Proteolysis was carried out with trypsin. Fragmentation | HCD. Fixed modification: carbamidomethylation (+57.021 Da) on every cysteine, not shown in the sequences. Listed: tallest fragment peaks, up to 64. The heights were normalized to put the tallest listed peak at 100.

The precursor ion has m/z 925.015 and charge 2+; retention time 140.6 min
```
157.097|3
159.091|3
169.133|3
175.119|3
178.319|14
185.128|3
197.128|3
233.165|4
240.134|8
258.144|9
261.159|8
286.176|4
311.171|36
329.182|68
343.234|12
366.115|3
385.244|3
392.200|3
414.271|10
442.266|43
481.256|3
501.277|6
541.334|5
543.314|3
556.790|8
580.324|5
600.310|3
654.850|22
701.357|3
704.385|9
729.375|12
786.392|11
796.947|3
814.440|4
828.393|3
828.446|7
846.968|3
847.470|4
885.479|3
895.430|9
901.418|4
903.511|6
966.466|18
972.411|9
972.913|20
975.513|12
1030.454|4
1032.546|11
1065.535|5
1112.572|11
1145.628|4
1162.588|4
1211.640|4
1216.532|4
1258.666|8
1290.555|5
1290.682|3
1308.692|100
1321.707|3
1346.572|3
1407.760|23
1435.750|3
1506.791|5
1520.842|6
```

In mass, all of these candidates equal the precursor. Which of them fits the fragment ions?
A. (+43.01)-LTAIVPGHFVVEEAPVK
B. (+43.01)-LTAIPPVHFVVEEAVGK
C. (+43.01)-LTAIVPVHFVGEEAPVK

Answer: C, (+43.01)-LTAIVPVHFVGEEAPVK. Matching the b and y ions to the spectrum gives 17 for A, 8 for B and 22 for C.

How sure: 90%
Matched peaks:
mz,ion
343.234,y3
414.271,y4
543.314,y5
729.375,y7
828.446,y8
975.513,y9
1112.572,y10
556.790,y10 2+
1211.640,y11
1308.692,y12
654.850,y12 2+
1407.760,y13
704.385,y13 2+
1520.842,y14
846.968,y16 2+
157.097,b1
258.144,b2
329.182,b3
442.266,b4
541.334,b5
1435.750,b13
1506.791,b14
1290.682,y12-H2O
240.134,b2-H2O
311.171,b3-H2O
169.133,VP-CO internal
185.128,AI internal
197.128,VP internal
286.176,TAI internal
385.244,TAIV internal
481.256,PVHF internal
580.324,PVHFV internal
847.470,y16 2+ isotope